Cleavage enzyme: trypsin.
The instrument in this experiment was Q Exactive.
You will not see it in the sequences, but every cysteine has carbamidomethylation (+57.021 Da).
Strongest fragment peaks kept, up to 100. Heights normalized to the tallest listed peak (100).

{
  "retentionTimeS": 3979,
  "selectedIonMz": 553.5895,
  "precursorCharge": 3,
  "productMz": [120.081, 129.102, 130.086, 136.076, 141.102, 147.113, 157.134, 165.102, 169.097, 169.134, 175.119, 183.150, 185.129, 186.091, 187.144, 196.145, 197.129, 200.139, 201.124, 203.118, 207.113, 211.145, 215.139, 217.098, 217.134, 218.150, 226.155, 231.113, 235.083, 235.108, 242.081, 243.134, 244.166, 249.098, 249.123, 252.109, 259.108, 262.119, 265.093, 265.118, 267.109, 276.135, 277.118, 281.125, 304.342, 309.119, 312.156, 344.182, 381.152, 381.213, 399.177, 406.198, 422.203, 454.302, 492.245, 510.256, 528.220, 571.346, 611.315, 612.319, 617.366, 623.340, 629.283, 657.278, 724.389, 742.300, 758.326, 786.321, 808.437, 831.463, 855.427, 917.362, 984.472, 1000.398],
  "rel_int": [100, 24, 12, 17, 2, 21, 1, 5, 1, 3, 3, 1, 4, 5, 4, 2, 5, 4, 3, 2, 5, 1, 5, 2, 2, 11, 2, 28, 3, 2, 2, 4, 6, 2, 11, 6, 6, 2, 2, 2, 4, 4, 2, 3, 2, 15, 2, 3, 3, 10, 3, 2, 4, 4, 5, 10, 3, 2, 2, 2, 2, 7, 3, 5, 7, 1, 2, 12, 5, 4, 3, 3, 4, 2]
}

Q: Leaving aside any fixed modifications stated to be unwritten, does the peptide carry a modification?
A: No reportable modification.

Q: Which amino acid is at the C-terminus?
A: Lysine [K].

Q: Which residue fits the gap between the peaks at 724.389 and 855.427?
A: Measured gap 131.038 versus residue mass 131.040: a match to methionine (M).

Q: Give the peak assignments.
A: y1 +K = 147.113; y2 +A = 218.150; y3 +Y = 381.213; y4 +E = 510.256; y5 +L = 623.340; y6 +T = 724.389; y7 +M = 855.427; y8 +E = 984.472; b2 +EF = 277.118; y1-H2O = 129.102; y1-NH3 = 130.086; y2-H2O = 200.139; y2-NH3 = 201.124; y4-H2O = 492.245; b2-H2O = 259.108; b5-H2O = 657.278; b6-H2O = 786.321; b7-H2O = 917.362; a2 = 249.123; int(TL-CO) = 187.144; int(TL-H2O) = 197.129; int(YA-CO) = 207.113; int(TL) = 215.139; int(YA) = 235.108; int(LE) = 243.134; int(HE-H2O) = 249.098; int(NH) = 252.109; int(FN) = 262.119; int(HE) = 267.109; int(TLE) = 344.182; int(NHE) = 381.152; int(FNH) = 399.177; int(LEY) = 406.198; int(FNHE) = 528.220; imm. F = 120.081; imm. Y = 136.076

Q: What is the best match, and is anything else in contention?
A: EFFNHEMTLEYAK
How sure: 99%

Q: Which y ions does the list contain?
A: y1, y2, y3, y4, y5, y6, y7 and y8.

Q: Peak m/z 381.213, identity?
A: m/z 381.213, ion y3, the last 3 residues (YAK), charge 1+.

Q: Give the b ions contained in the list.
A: b2.